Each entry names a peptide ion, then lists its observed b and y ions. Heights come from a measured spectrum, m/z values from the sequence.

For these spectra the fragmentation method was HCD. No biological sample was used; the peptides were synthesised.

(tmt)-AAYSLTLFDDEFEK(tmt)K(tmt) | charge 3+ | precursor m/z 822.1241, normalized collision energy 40
301.207 58 b1
367.270 10 y2++
372.244 60 b2
376.276 100 y1
505.326 14 y4++
535.308 37 b3
569.847 17 y5++
622.340 73 b4
627.361 16 y6++
733.534 14 y2
735.424 35 b5
758.408 9 y8++
836.472 46 b6
862.576 7 y3
949.556 19 b7
965.532 9 y12++
1009.645 8 y4
1096.624 11 b8
1138.687 12 y5
1211.651 12 b9
1253.714 10 y6
1326.678 9 b10
1368.741 10 y7

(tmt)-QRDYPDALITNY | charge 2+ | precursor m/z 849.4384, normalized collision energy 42
182.081 3 y1
296.124 2 y2
358.229 4 b1
502.754 100 b6++
514.330 5 b2
538.272 25 b7++
594.814 9 b8++
629.357 15 b3
792.420 4 b4
889.473 2 b5
1004.500 56 b6
1075.537 19 b7
1188.621 8 b8

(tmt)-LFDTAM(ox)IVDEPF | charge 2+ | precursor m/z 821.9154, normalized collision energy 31
166.086 5 y1
263.139 100 y2
343.254 3 b1
392.182 1 y3
490.323 2 b2
605.350 9 b3
706.397 5 b4
777.434 18 b5
924.470 33 b6
1037.554 15 b7
1136.622 8 b8
1251.649 9 b9
1380.692 20 b10

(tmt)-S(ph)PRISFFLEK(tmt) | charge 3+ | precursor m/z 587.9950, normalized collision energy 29
325.665 32 b3++
376.276 54 y1
382.207 15 b4++
397.169 46 b1
425.723 6 b5++
494.221 3 b2
499.257 7 b6++
505.318 16 y2
572.791 19 b7++
618.402 10 y3
629.333 10 b8++
683.408 100 y9++
693.855 4 b9++
765.471 7 y4
912.539 3 y5
999.571 9 y6
1112.655 6 y7

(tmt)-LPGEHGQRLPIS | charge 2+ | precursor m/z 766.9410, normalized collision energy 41
110.071 28 Imm-H
316.187 13 y3
343.254 90 b1
410.729 7 b6++
474.759 11 b7++
497.328 7 b3
552.809 16 b8++
585.372 7 y5
626.371 33 b4
770.452 23 y7
820.451 12 b6
907.511 37 y8
948.510 10 b7
1036.553 7 y9
1093.575 14 y10
1104.611 11 b8
1190.628 100 y11
1314.748 5 b10

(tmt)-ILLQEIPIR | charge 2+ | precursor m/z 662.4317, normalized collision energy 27
175.119 38 y1
343.254 53 b1
385.256 22 y3
456.338 25 b2
498.340 100 y4
569.422 19 b3
627.382 6 y5
697.481 10 b4
755.441 15 y6
826.524 69 b5
868.525 16 y7
939.608 30 b6
981.609 30 y8
1149.745 9 b8

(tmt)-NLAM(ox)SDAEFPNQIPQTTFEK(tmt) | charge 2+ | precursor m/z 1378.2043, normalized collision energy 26
344.213 5 b1
376.276 18 y1
457.297 5 b2
505.318 6 y2
528.334 6 b3
652.387 9 y3
675.370 8 b4
753.434 8 y4
762.402 4 b5
854.482 8 y5
877.429 24 b6
948.466 5 b7
1077.508 19 b8
1079.593 100 y7
1192.677 8 y8
1224.577 27 b9
1320.736 2 y9
1531.832 15 y11
1563.731 2 b12
1676.815 12 b13
1678.900 6 y12

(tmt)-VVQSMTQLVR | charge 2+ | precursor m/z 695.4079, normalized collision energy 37
175.119 80 y1
274.187 8 y2
329.239 88 b1
387.271 8 y3
428.307 39 b2
515.330 6 y4
556.366 35 b3
616.378 7 y5
643.398 41 b4
747.418 10 y6
774.438 36 b5
834.450 31 y7
875.486 27 b6
962.509 48 y8
1003.544 52 b7
1061.577 100 y9
1116.628 23 b8
1215.697 18 b9